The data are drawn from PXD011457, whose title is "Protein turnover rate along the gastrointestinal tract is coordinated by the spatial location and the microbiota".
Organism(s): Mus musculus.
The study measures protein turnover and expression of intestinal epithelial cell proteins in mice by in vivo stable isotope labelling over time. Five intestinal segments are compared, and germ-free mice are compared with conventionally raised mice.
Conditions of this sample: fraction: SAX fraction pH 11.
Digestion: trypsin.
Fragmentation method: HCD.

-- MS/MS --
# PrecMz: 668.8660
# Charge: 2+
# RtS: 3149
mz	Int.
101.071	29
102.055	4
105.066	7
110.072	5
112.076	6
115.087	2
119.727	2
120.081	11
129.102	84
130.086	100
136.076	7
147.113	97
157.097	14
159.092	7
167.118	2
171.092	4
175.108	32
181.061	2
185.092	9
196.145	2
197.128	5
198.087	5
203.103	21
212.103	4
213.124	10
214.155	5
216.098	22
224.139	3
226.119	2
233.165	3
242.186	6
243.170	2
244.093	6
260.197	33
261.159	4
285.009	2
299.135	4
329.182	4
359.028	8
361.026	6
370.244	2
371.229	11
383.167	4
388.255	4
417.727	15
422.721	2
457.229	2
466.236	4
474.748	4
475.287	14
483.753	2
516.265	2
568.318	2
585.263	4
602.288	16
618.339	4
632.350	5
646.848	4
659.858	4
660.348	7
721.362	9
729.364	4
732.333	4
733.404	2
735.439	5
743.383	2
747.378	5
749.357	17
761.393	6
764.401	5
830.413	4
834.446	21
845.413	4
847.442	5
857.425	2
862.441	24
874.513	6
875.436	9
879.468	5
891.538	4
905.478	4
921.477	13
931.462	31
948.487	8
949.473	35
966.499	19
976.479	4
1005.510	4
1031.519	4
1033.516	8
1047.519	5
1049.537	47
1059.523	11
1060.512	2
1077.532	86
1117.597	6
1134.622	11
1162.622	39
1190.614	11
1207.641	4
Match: TTNERFLSQIK [secure]
Mods: none; Formula: C58H97N17O19; Monoisotopic mass: 1335.7147 Da; Error: +2.1 ppm; Explained intensity: 79%; Bonds covered: 9 of 10; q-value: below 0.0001; From protein: Small ribosomal subunit protein mS29 (Dap3, Q9ER88); Position in protein: 186-196; Neutral mass: 1335.717 Da; Order taken from the database: N3-E4
What each peak is: {"imm Q": 101.071, "imm E": 102.055, "imm F": 120.081, "y1-H2O": 129.102, "y1-NH3": 130.086, "y1": 147.113, "a2": 175.108, "b2-H2O": 185.092, "internal-TN-H2O": 198.087, "b2": 203.103, "internal-TN": 216.098, "internal-FL-CO": 233.165, "y2-H2O": 242.186, "y2-NH3": 243.170, "internal-NE": 244.093, "y2": 260.197, "internal-FL": 261.159, "b3-H2O": 299.135, "internal-LSQ": 329.182, "y3-H2O": 370.244, "y3-NH3": 371.229, "y3": 388.255, "b7-H2O++": 422.721, "b8-H2O++": 466.236, "y4": 475.287, "b5-NH3": 585.263, "b5": 602.288, "y10++": 618.339, "parent-H2O++": 659.858, "parent-NH3++": 660.348, "a6": 721.362, "b6-NH3": 732.333, "y6": 735.439, "b6": 749.357, "a7": 834.446, "b7-NH3": 845.413, "b7": 862.441, "y7-NH3": 874.513, "y7": 891.538, "a8": 921.477, "b8-H2O": 931.462, "b8": 949.473, "a9": 1049.537, "b9-H2O": 1059.523, "b9-NH3": 1060.512, "b9": 1077.532, "y9-NH3": 1117.597, "y9": 1134.622, "a10": 1162.622, "b10": 1190.614}